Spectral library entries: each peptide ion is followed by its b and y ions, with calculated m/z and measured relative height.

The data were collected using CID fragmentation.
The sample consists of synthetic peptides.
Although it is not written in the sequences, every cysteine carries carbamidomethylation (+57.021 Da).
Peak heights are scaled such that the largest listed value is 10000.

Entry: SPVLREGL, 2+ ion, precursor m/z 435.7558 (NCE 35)
[132.102,207] [y1]
[185.092,2625] [b2]
[189.123,348] [y2]
[277.176,99] [b5 2+]
[284.160,3335] [b3]
[318.166,297] [y3]
[341.698,306] [b6 2+]
[343.713,5093] [y6 2+]
[370.208,1616] [b7 2+]
[392.240,10000] [y7 2+]
[397.245,1648] [b4]
[474.267,5220] [y4]
[553.346,1547] [b5]
[587.351,9619] [y5]
[682.388,671] [b6]
[686.420,7852] [y6]
[739.410,782] [b7]
[783.472,216] [y7]

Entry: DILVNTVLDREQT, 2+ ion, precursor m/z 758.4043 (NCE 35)
[229.118,348] [b2]
[248.124,467] [y2]
[342.202,2019] [b3]
[377.167,469] [y3]
[381.193,19] [y6 2+]
[430.727,13] [y7 2+]
[441.271,1771] [b4]
[481.251,4] [y8 2+]
[533.268,1779] [y4]
[538.273,124] [y9 2+]
[555.314,446] [b5]
[570.325,863] [b10 2+]
[587.807,248] [y10 2+]
[634.846,2037] [b11 2+]
[644.349,1205] [y11 2+]
[648.295,3130] [y5]
[656.361,1133] [b6]
[698.875,10000] [b12 2+]
[755.430,16] [b7]
[761.379,110] [y6]
[860.447,1113] [y7]
[868.514,1915] [b8]
[961.495,920] [y8]
[983.541,1025] [b9]
[1075.538,3120] [y9]
[1139.642,3784] [b10]
[1174.606,928] [y10]
[1268.684,4238] [b11]
[1287.690,206] [y11]
[1396.743,93] [b12]
[1400.774,8] [y12]

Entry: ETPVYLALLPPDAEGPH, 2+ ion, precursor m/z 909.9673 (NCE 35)
[253.130,1] [y2]
[310.151,18] [y3]
[328.150,2] [b3]
[410.185,4] [y8 2+]
[427.219,14] [b4]
[439.194,11] [y4]
[510.231,70] [y5]
[523.269,12] [y10 2+]
[590.282,30] [b5]
[615.330,4] [y12 2+]
[625.258,45] [y6]
[703.366,145] [b6]
[722.310,81] [y7]
[746.396,23] [y14 2+]
[774.403,257] [b7]
[794.922,110] [y15 2+]
[819.363,10000] [y8]
[845.446,16] [y16 2+]
[887.487,1040] [b8]
[932.447,1080] [y9]
[1000.571,5903] [b9]
[1045.531,367] [y10]
[1097.624,50] [b10]
[1116.568,282] [y11]
[1194.677,7] [b11]
[1229.652,92] [y12]
[1309.704,12] [b12]
[1380.741,13] [b13]
[1392.716,44] [y13]
[1491.784,3] [y14]
[1509.784,26] [b14]
[1566.805,7] [b15]
[1588.837,5] [y15]
[1663.858,12] [b16]

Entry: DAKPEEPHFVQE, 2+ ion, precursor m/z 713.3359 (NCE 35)
[276.119,650] [y2]
[315.166,357] [b3]
[335.656,4] [b6 2+]
[375.187,513] [y3]
[384.182,37] [b7 2+]
[412.219,106] [b4]
[443.209,20] [y7 2+]
[452.712,482] [b8 2+]
[507.730,7] [y8 2+]
[522.256,409] [y4]
[526.246,688] [b9 2+]
[541.262,361] [b5]
[556.256,573] [y9 2+]
[575.780,916] [b10 2+]
[620.304,1918] [y10 2+]
[639.809,3660] [b11 2+]
[655.822,3650] [y11 2+]
[659.315,234] [y5]
[670.304,3210] [b6]
[756.367,4219] [y6]
[767.357,71] [b7]
[885.410,370] [y7]
[904.416,1163] [b8]
[1014.453,157] [y8]
[1051.484,1458] [b9]
[1111.505,10000] [y9]
[1150.553,2869] [b10]
[1239.600,50] [y10]
[1278.611,19] [b11]

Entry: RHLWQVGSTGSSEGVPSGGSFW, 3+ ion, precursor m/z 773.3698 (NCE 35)
[294.167,78] [b2]
[297.169,135] [b4 2+]
[352.166,353] [y2]
[361.198,361] [b5 2+]
[407.251,192] [b3]
[410.732,267] [b6 2+]
[439.198,252] [y3]
[439.243,252] [b7 2+]
[496.219,239] [y4]
[533.283,348] [b9 2+]
[553.241,520] [y5]
[593.331,336] [b4]
[605.310,660] [b11 2+]
[640.273,754] [y6]
[648.826,480] [b12 2+]
[713.347,1290] [b13 2+]
[721.389,1076] [b5]
[737.325,7100] [y7]
[741.858,2742] [b14 2+]
[791.392,10000] [b15 2+]
[820.458,324] [b6]
[836.394,278] [y8]
[877.479,280] [b7]
[883.434,858] [b17 2+]
[893.415,437] [y9]
[911.945,393] [b18 2+]
[940.456,602] [b19 2+]
[964.511,340] [b8]
[983.972,2888] [b20 2+]
[1022.458,391] [y10]
[1109.490,270] [y11]
[1122.580,161] [b10]
[1196.522,134] [y12]
[1209.612,131] [b11]
[1253.543,156] [y13]
[1296.644,188] [b12]
[1354.591,40] [y14]
[1425.687,24] [b13]
[1441.623,52] [y15]
[1498.645,157] [y16]
[1581.777,103] [b15]
[1597.713,44] [y17]

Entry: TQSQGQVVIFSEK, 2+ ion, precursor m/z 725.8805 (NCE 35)
[230.114,1539] [b2]
[276.155,170] [y2]
[317.146,447] [b3]
[363.187,1074] [y3]
[411.242,93] [y7 2+]
[445.204,479] [b4]
[475.271,129] [y8 2+]
[502.226,256] [b5]
[510.256,5625] [y4]
[567.811,147] [y10 2+]
[611.327,1885] [y11 2+]
[623.340,4700] [y5]
[630.284,696] [b6]
[675.357,460] [y12 2+]
[722.408,4] [y6]
[729.353,29] [b7]
[821.477,2664] [y7]
[828.421,1583] [b8]
[941.505,2367] [b9]
[949.535,1102] [y8]
[1006.557,5522] [y9]
[1088.573,821] [b10]
[1134.615,2039] [y10]
[1175.605,338] [b11]
[1221.647,10000] [y11]
[1304.648,1015] [b12]
[1349.706,6] [y12]

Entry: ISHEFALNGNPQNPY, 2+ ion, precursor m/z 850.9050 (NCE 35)
[279.134,4248] [y2]
[338.182,111] [b3]
[393.177,1293] [y3]
[467.225,224] [b4]
[485.243,106] [b9 2+]
[521.235,79] [y4]
[542.265,149] [b10 2+]
[614.293,784] [b5]
[618.288,7178] [y5]
[685.330,1118] [b6]
[711.842,3433] [b13 2+]
[732.331,625] [y6]
[760.368,1348] [b14 2+]
[789.353,1088] [y7]
[794.363,471] [y14 2+]
[798.414,3035] [b7]
[903.396,2771] [y8]
[912.457,2327] [b8]
[969.479,758] [b9]
[1016.480,1049] [y9]
[1083.522,8452] [b10]
[1087.517,825] [y10]
[1180.575,252] [b11]
[1234.585,411] [y11]
[1308.633,2578] [b12]
[1363.628,152] [y12]
[1422.676,10000] [b13]
[1500.687,12] [y13]
[1519.729,26] [b14]

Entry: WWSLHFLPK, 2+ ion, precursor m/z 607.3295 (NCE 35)
[244.166,1919] [y2]
[321.192,74] [y5 2+]
[357.250,858] [y3]
[373.166,1769] [b2]
[421.250,187] [y7 2+]
[429.208,27] [b6 2+]
[460.198,453] [b3]
[504.318,1305] [y4]
[514.290,1131] [y8 2+]
[534.277,798] [b8 2+]
[573.282,95] [b4]
[641.377,1544] [y5]
[710.341,613] [b5]
[754.461,919] [y6]
[841.493,10000] [y7]
[857.409,746] [b6]
[970.493,3552] [b7]
[1027.572,766] [y8]
[1067.546,385] [b8]

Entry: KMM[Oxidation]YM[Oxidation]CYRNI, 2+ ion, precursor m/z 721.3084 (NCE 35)
[246.145,52] [y2]
[260.143,206] [b2]
[359.142,19] [b5 2+]
[363.174,9] [y5 2+]
[402.246,585] [y3]
[407.178,201] [b3]
[436.691,15] [y6 2+]
[439.157,17] [b6 2+]
[518.223,146] [y7 2+]
[520.689,47] [b7 2+]
[565.309,646] [y4]
[570.241,226] [b4]
[591.741,773] [y8 2+]
[598.740,1007] [b8 2+]
[655.761,2128] [b9 2+]
[657.261,10000] [y9 2+]
[725.340,463] [y5]
[872.375,706] [y6]
[877.307,107] [b6]
[1035.439,1302] [y7]
[1040.371,285] [b7]
[1182.474,797] [y8]
[1196.472,56] [b8]
[1313.515,1139] [y9]

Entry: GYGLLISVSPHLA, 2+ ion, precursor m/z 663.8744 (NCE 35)
[221.092,115] [b2]
[278.114,464] [b3]
[312.179,30] [y6 2+]
[340.198,2178] [y3]
[391.198,883] [b4]
[412.237,17] [y8 2+]
[437.251,3782] [y4]
[468.779,64] [y9 2+]
[504.282,2710] [b5]
[524.283,10000] [y5]
[525.321,1517] [y10 2+]
[553.832,184] [y11 2+]
[562.809,220] [b11 2+]
[617.366,4404] [b6]
[619.351,758] [b12 2+]
[623.351,2220] [y6]
[635.364,147] [y12 2+]
[704.398,1442] [b7]
[710.383,7012] [y7]
[803.466,4934] [b8]
[823.467,5078] [y8]
[890.498,2205] [b9]
[936.551,2625] [y9]
[987.551,51] [b10]
[1049.635,158] [y10]
[1106.657,287] [y11]
[1124.610,122] [b11]